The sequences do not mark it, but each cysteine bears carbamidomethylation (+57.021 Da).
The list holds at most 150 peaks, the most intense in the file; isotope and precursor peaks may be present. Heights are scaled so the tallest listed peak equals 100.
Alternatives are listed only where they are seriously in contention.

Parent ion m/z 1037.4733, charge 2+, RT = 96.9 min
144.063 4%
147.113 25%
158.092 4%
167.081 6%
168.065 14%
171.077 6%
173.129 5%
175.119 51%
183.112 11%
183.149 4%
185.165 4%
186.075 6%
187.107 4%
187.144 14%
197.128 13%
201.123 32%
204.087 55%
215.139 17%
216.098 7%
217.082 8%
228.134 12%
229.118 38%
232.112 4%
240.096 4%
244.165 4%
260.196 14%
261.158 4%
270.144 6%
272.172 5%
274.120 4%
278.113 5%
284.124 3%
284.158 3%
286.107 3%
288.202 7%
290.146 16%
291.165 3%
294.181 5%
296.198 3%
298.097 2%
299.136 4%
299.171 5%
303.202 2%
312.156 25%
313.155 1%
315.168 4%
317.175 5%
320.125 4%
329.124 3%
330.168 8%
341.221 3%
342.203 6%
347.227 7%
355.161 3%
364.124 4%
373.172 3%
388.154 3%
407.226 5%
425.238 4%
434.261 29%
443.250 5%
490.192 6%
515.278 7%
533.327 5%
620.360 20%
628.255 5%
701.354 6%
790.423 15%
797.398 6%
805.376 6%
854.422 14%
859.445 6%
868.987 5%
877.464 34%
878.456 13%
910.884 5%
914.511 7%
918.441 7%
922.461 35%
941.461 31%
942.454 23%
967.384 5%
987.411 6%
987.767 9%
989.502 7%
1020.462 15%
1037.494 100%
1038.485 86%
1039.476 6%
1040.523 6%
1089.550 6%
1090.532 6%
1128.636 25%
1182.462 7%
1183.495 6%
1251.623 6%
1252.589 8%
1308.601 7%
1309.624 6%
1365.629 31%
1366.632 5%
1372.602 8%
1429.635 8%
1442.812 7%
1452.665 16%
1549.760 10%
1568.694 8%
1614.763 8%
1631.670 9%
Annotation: 147.113 (y1), 201.123 (a2), 229.118 (b2), 260.196 (y2), 342.203 (b3), 347.227 (y3), 425.238 (b4-H2O), 434.261 (y4), 443.250 (b4), 533.327 (y5), 620.360 (y6), 790.423 (y8-CH4SO), 854.422 (y8), 877.464 (y9-CH4SO), 941.461 (y9), 1040.523 (y10), 1308.601 (y13-CH4SO), 1365.629 (y14-CH4SO), 1366.632 (y14-CH4SO M+1), 1372.602 (y13), 1429.635 (y14), 1452.665 (y15-CH4SO), 1631.670 (y16)
Match: LDLTDSGGDCVSSM[+15.9949]SVSSIK (confidence 99%)
Explained intensity: 30%; Species: Schistosoma mansoni; Precursor neutral mass: 2072.932 Da; Order not fixed by the main ion series: L1-D2, D5-S6, G8-C10, S13-M14

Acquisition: The sample was prepared from Schistosoma mansoni. Sample details: material: male head; time: adult, 45 days after mouse infection; sex: male. Proteins were proteolysed with trypsin.